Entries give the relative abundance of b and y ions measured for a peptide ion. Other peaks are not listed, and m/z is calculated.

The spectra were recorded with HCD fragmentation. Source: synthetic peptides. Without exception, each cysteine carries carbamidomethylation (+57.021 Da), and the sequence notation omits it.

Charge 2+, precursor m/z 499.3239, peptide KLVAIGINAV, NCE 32
880.561=35 b9
809.524=89 b8
695.481=80 b7
657.393=2 y7
586.356=2 y6
582.397=100 b6
525.376=72 b5
473.272=4 y5
440.784=11 b9^2+
416.250=2 y4
412.292=32 b4
405.266=4 b8^2+
348.244=3 b7^2+
341.255=30 b3
303.166=17 y3
242.186=9 b2
189.123=49 y2
118.086=52 y1

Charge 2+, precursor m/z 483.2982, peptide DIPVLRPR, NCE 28
737.478=17 y6
694.425=1 b6
640.425=2 y5
541.357=3 y4
425.785=88 y7^2+
369.243=100 y6^2+
326.171=1 b3
272.172=2 y2
229.118=3 b2
175.119=2 y1

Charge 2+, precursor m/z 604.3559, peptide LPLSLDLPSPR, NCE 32
1094.620=14 y10
997.568=57 y9
884.484=100 y8
797.452=25 y7
752.455=2 b7
684.367=48 y6
639.371=13 b6
569.341=60 y5
547.814=91 y10^2+
524.344=1 b5
499.287=2 y9^2+
456.257=49 y4
411.260=12 b4
359.204=3 y3
324.228=11 b3
272.172=4 y2
211.144=66 b2
175.119=6 y1

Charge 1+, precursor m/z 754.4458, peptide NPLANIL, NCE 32
640.403=11 y6
623.351=34 b6
510.267=52 b5
396.224=86 b4
325.187=100 b3
245.186=7 y2
212.103=42 b2

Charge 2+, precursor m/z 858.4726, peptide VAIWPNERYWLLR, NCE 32
1541.826=29 b12
1428.742=12 b11
1246.669=22 y9
966.516=5 b8
906.531=5 y6
808.938=18 y12^2+
773.420=19 y11^2+
750.430=18 y5
716.878=25 y10^2+
623.838=40 y9^2+
587.366=7 y4
470.276=19 b4
453.769=16 y6^2+
401.287=5 y3
288.203=8 y2
284.197=56 b3
175.119=100 y1
171.113=42 b2

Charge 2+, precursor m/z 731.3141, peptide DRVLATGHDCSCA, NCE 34
1212.543=4 b11
1190.493=2 y11
1125.511=3 b10
1091.424=4 y10
978.340=8 y9
965.480=33 b9
907.303=10 y8
850.453=33 b8
806.256=11 y7
749.234=11 y6
713.394=38 b7
686.790=11 b12^2+
673.801=16 y12^2+
656.373=18 b6
612.175=4 y5
606.775=28 b11^2+
563.259=55 b10^2+
555.325=25 b5
497.148=9 y4
484.288=23 b4
483.244=100 b9^2+
425.730=28 b8^2+
371.204=7 b3
337.118=12 y3
272.135=15 b2
250.086=39 y2

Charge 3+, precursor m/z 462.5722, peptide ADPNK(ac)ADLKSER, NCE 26
1102.585=1 y9
988.542=2 y8
818.437=5 y7
747.400=3 y6
657.836=5 y11^2+
632.373=2 y5
600.323=100 y10^2+
568.273=19 b5
551.796=19 y9^2+
519.289=3 y4
494.775=6 y8^2+
409.722=2 y7^2+
391.194=11 y3
316.690=35 y5^2+
260.148=2 y4^2+
187.071=15 b2
175.119=2 y1

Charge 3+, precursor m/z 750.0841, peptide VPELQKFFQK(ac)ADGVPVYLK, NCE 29
1131.641=22 y10
1117.604=5 b9
1075.088=14 y18^2+
1026.562=30 y17^2+
962.041=38 y16^2+
961.535=56 y9
905.499=22 y15^2+
890.498=65 y8
841.469=16 y14^2+
815.435=19 b14^2+
775.471=33 y7
765.901=8 b13^2+
737.390=13 b12^2+
718.450=4 y6
644.358=16 b10^2+
630.353=20 y11^2+
619.381=100 y5
567.314=6 b5
423.260=19 y3
326.171=16 b3
260.197=18 y2
197.128=29 b2
147.113=25 y1

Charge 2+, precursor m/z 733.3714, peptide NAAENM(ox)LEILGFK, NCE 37
1280.656=4 y11
1209.618=5 y10
1080.576=9 y9
966.533=6 y8
819.497=30 y7
706.413=36 y6
647.245=2 b6
640.831=1 y11^2+
577.371=44 y5
540.792=1 y9^2+
500.210=2 b5
483.770=1 y8^2+
464.287=76 y4
386.167=6 b4
351.203=77 y3
294.181=24 y2
257.124=43 b3
186.087=100 b2
147.113=36 y1